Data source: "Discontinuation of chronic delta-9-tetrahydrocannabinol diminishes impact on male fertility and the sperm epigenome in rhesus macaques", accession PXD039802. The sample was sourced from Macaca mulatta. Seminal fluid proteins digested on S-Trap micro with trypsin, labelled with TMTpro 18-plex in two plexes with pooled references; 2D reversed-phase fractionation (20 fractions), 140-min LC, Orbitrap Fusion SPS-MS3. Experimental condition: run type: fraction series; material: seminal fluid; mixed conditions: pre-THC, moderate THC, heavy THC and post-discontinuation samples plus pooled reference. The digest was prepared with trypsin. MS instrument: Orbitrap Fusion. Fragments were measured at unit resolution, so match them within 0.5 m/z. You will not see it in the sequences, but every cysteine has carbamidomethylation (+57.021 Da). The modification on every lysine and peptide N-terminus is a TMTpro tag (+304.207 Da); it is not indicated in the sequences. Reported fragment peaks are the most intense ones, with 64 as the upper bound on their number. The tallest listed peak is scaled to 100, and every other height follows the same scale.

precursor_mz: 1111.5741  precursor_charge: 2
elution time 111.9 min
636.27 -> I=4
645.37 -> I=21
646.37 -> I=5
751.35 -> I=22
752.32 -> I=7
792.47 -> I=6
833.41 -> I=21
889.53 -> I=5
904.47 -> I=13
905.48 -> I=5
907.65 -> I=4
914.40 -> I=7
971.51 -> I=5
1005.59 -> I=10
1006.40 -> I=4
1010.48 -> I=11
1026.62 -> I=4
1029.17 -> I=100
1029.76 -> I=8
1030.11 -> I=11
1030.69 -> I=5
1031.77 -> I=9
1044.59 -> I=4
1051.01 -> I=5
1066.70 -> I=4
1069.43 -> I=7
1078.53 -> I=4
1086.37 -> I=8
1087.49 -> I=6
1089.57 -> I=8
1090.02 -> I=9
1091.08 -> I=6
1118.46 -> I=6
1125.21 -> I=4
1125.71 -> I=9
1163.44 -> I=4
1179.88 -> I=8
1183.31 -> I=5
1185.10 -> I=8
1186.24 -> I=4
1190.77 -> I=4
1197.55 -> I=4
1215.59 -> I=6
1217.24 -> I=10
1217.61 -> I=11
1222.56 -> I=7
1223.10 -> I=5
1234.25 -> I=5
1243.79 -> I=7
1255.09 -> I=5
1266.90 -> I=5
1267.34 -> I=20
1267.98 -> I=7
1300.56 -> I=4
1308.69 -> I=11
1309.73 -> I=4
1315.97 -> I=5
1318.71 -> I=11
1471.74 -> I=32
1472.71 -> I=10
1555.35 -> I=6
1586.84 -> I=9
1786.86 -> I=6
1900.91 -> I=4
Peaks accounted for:
904.47: y8
1005.59: y9
1308.69: y12
1471.74: y13
1586.84: y14
1786.86: y16
636.27: b3
751.35: b4
914.40: b5
971.51: b6
1118.46: b7
1217.61: b8
1318.71: b9
1300.56: b9-H2O
752.32: b4 isotope
905.48: y8 isotope
1006.40: y9 isotope
1309.73: y12 isotope
1472.71: y13 isotope
Sequence: MSLDYGFVTPLTSMSIR
Confidence: 0.99
Not ruled out: n/a
Modified residues: only the fixed ones; Formula: C93[13C]7H161N21[15N]2O29S2; Error: -5.0 ppm; Matched intensity: 30%; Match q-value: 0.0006; Neutral mass: 2221.134 Da; Residues whose order the peaks leave open: S2-L3, P10-R17